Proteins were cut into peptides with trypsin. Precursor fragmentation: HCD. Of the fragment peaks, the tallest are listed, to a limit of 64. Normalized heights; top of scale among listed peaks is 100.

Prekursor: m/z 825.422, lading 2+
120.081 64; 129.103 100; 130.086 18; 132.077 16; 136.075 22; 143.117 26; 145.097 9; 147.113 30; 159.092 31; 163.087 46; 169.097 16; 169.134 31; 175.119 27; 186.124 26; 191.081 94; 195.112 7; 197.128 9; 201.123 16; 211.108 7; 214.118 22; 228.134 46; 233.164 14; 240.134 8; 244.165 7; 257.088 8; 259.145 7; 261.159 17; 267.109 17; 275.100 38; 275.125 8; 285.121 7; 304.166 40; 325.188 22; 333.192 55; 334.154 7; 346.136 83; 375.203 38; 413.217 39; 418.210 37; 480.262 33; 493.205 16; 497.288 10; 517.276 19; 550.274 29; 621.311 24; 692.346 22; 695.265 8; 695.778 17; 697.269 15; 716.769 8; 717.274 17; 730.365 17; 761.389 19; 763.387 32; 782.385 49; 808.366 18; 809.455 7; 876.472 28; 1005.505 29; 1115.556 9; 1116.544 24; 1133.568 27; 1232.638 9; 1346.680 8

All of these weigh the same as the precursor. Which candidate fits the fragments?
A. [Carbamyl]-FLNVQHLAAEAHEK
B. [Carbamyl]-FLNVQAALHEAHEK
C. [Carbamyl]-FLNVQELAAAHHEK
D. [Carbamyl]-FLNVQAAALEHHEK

The answer is [Carbamyl]-FLNVQELAAAHHEK, option C. Matching b and y ions: 11 for A, 10 for B, 15 for C and 11 for D.

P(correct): 0.99
Ions assigned:
120.081 → imm F
129.103 → y1-18
130.086 → y1-17
147.113 → y1
163.087 → a1
191.081 → b1
214.118 → int(AAA)
304.166 → b2
413.217 → y3
418.210 → b3
517.276 → b4
550.274 → y4
621.311 → y5
692.346 → y6
763.387 → y7
876.472 → y8
1005.505 → y9
1115.556 → y10-18
1116.544 → y10-17
1133.568 → y10
1232.638 → y11
1346.680 → y12